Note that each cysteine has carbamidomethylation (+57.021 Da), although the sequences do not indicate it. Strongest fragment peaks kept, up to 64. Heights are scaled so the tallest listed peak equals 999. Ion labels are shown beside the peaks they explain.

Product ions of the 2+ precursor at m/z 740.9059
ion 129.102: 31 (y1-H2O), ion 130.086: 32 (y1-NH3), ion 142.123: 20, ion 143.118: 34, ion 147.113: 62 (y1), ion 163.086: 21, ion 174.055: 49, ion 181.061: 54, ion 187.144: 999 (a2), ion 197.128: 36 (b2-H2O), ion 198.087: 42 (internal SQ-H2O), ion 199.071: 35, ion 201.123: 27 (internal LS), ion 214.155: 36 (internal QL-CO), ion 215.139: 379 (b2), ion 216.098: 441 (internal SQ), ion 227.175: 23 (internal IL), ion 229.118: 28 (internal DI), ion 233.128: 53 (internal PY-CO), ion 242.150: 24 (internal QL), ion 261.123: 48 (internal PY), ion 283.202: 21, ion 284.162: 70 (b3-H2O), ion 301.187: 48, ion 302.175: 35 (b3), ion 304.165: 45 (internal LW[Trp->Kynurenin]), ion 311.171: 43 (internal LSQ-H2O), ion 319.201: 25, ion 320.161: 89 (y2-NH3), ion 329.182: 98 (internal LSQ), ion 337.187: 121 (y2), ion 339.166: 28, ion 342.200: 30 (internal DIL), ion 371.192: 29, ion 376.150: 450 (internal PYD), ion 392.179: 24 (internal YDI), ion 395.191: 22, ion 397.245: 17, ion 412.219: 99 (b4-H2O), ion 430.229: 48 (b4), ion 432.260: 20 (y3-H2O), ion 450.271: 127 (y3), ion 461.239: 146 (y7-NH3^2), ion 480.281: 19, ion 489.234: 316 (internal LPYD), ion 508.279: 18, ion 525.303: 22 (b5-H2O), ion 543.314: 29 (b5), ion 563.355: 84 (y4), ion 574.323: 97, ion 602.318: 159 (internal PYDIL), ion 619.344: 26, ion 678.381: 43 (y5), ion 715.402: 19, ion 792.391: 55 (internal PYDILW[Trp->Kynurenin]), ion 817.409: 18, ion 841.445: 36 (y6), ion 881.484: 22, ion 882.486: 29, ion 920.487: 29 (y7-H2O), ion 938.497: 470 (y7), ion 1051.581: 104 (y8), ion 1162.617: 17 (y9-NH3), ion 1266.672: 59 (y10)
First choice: TLSQLPYDILW[Trp->Kynurenin]K
Confidence: strong
Mass error: -0.1 ppm
Cleavages seen: 10 of 11
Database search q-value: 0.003
Order not fixed by the main ion series: T1-L2

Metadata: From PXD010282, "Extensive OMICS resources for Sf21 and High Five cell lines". The study covers Spodoptera frugiperda and Trichoplusia ni. Sample details: strain: Sf21; material: cells; extract: tryptic peptides, high pH reversed-phase prefractionated; method: MaxQuant Andromeda peak list, HCD FTMS. The digestion used trypsin. Multiply charged fragments may be listed at their singly charged m/z, since the data were charge-deconvoluted.